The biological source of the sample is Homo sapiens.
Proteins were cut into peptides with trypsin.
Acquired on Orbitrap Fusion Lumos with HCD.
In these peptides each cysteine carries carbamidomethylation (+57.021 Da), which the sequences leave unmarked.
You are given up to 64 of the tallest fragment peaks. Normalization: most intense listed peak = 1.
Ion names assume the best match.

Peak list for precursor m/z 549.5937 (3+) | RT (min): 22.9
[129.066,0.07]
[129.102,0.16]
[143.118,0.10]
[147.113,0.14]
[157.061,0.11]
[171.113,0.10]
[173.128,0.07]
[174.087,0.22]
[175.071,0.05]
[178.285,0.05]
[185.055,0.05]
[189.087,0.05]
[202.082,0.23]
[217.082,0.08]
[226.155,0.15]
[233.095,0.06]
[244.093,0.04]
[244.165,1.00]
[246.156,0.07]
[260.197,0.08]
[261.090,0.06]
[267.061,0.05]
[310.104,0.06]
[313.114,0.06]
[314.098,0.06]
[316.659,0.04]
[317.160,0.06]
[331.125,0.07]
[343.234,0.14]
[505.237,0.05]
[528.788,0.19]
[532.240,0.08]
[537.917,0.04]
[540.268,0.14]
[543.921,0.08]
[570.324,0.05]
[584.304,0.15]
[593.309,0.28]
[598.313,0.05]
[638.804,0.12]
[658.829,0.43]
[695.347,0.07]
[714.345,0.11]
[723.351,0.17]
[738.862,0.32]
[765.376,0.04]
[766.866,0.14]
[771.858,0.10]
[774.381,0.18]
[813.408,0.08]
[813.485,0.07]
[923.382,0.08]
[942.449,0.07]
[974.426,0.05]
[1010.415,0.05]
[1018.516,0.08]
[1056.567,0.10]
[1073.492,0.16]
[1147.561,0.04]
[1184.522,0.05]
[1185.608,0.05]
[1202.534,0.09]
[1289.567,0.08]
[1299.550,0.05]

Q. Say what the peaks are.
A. {"y2": 244.17, "y11^2": 658.83, "y10^2": 593.31, "b2": 202.08, "a2": 174.09, "y9^2": 528.79, "y12^2": 723.35, "y1-H2O": 129.10, "y2-H2O": 226.16, "y10-H2O^2": 584.30, "y1": 147.11, "y13^2": 766.87, "y3": 343.23, "y12-H2O^2": 714.35, "y9": 1056.57, "int(SE)": 217.08, "prec-NH3^3": 543.92, "b3": 331.13, "y7": 813.49, "b3-H2O": 313.11, "int(EM)": 261.09, "b3-NH3": 314.10, "int(EM-CO)": 233.10, "y10": 1185.61, "b2-NH3": 185.06, "int(SE-CO)": 189.09, "int(EN)": 244.09}

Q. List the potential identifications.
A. NSEMENENDKIVPK
Confidence: firm, 99%
Close rivals: none found

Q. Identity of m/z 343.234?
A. The peak at m/z 343.234 is y3: the last 3 residues (VPK), charge 1+.

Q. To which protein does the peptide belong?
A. DCC-interacting protein 13-beta (APPL2, Q8NEU8), residues 419 to 432.

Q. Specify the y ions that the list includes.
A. y1, y2, y3, y7, y9, y10, y11, y12 and y13.

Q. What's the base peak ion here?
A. m/z 244.165 represents y2, namely the last 2 residues (PK), charge 1+.